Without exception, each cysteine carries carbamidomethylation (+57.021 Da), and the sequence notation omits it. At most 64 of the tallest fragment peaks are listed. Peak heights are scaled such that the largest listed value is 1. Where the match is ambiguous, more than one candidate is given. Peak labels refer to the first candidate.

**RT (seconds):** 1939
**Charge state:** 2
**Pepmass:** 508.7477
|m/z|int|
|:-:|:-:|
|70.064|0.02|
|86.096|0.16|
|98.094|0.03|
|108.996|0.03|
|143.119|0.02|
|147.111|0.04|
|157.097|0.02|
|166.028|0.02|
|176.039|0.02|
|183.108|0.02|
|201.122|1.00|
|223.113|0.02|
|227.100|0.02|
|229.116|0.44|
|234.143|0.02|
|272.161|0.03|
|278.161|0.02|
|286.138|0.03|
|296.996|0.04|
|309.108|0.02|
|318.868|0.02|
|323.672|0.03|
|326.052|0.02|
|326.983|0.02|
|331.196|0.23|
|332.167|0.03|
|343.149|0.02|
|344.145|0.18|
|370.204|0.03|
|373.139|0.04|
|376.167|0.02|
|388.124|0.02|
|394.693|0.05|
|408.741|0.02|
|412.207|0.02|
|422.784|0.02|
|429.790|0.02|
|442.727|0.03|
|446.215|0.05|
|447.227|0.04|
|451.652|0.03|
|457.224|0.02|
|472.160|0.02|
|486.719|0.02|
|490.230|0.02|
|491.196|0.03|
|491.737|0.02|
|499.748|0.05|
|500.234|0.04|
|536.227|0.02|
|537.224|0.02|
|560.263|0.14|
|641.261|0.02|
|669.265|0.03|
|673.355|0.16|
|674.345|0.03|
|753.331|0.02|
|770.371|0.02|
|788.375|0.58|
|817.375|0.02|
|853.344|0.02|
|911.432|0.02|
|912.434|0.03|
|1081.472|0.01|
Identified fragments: 147.111 = y1+ +K; 234.143 = y2+ +S; 331.196 = y3+ +P; 446.215 = y4+ +D; 560.263 = y5+ +N; 673.355 = y6+ +L; 788.375 = y7+ +D; 394.693 = y7++; 229.116 = b2+ +DL; 344.145 = b3+ +D; 457.224 = b4+ +L; 770.371 = y7-H2O+; 442.727 = y8-NH3++; 669.265 = b6-NH3+; 853.344 = b8-NH3+; 201.122 = a2+; 499.748 = p-H2O++; 500.234 = p-NH3++; 70.064 = P immonium; 86.096 = L/I immonium
Match: DLDLNDPSK 99%
Chemical formula: C42H69N11O18
Bonds covered: 7 of 8

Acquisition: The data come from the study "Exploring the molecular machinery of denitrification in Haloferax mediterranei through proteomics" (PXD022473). The biological source of the sample is Haloferax mediterranei ATCC 33500. Experimental condition: strain: R-4 (ATCC 33500); material: membrane fraction (detergent micelles); genotype: wild type; treatment: anaerobic with 50 mM nitrate (denitrifying); time: 6 days anaerobic incubation; medium: 20% salt water with 0.5% yeast extract; extract: Triton X-100 solubilised membrane proteins; method: reversed-phase peptide LC, positive ESI QTOF, Auto MS/MS. Protease: trypsin. Method used for fragmentation: CID.